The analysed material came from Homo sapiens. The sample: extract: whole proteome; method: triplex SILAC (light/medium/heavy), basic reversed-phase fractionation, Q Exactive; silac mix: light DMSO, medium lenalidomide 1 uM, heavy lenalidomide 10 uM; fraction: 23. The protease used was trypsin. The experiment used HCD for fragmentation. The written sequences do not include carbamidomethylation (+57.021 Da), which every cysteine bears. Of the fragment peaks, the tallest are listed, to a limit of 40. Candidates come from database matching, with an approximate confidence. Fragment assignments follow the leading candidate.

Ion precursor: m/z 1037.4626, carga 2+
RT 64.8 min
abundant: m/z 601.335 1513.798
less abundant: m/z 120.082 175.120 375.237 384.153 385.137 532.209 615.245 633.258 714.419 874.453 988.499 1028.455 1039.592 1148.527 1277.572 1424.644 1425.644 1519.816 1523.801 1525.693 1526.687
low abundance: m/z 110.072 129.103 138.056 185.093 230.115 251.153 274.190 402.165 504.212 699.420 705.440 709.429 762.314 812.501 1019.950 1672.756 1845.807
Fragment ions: 175.120 = y1; 274.190 = y2; 375.237 = y3; 601.335 = y5; 714.419 = y6; 874.453 = y7; 988.499 = y8; 1148.527 = y9; 1277.572 = y10; 1424.644 = y11; 1525.693 = y12; 1672.756 = y13; 230.115 = b2; 402.165 = b4; 384.153 = b4-H2O; 385.137 = b4-NH3; 532.209 = b5-NH3; 633.258 = b6-NH3; 1028.455 = prec-H2O++; 120.082 = Imm-F; 1425.644 = y11 isotope; 1526.687 = y12 isotope
Best candidate: QTGDFTFECNCLPETVR
Confidence: confident
Calculated monoisotopic mass: 2072.8932 Da; Precursor mass error: +8.4 ppm; Bonds covered: 13 of 16; Residues the ladder does not order: Q1-T2, G3-D4, P13-E14